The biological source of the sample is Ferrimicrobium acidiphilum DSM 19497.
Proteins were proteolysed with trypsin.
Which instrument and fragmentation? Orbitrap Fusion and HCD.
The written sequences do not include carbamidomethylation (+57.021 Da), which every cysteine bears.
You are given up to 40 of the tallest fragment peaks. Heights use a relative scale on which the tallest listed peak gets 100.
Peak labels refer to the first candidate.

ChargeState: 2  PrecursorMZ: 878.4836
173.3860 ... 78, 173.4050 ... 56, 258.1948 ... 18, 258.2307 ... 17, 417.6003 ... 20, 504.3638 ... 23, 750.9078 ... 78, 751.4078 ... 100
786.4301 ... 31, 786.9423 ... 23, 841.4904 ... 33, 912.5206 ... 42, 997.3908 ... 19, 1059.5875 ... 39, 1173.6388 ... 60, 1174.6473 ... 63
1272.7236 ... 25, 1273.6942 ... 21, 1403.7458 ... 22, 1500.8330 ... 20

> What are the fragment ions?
{"751.41": "y14^2+ iso1", "750.91": "y14^2+", "1174.65": "y11 iso1", "1173.64": "y11", "912.52": "y9", "1059.59": "y10", "841.49": "y8", "786.43": "y15^2+", "1272.72": "y12", "1403.75": "y13"}

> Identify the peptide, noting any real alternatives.
IAAPMVNFASALNALPR (prob. 99%)

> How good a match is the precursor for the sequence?
The theoretical value, m/z 878.4824, yields a relative error of +1.4 ppm.

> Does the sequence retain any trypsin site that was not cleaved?
It has none.